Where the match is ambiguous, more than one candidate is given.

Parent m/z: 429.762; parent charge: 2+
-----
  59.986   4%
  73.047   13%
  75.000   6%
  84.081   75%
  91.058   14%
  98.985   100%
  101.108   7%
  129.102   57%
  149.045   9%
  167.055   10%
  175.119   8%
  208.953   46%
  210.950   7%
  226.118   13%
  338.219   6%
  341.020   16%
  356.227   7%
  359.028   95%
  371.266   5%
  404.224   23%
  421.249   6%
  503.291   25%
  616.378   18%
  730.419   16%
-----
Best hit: KNIVASAR
Certainty: confident, 99%
Other candidates: none close
Mods: none
Calculated mass: 857.5083 Da
From protein: Protein-glutamine gamma-glutamyltransferase (tgl, A0ABN3ZEE8)
Taxon: Bacillus atrophaeus
Precursor neutral mass: 857.509 Da
Residues whose order the peaks leave open: A5-A7
Interpreted peaks: [(84.081, "immonium K-NH3"), (101.108, "a1"), (175.119, "y1"), (226.118, "b2-NH3"), (338.219, "b3-H2O"), (356.227, "b3"), (404.224, "y4"), (421.249, "p-NH3++"), (503.291, "y5"), (616.378, "y6"), (730.419, "y7")]

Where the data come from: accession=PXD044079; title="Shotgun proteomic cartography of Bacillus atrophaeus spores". Sampled organism(s): Bacillus atrophaeus ATCC 9372. Conditions of this sample: strain: ATCC 9372; material: spores; extract: SDS-PAGE single band, trypsin digest. The peptides result from digestion with trypsin. Measurements were performed with Q Exactive HF as the instrument.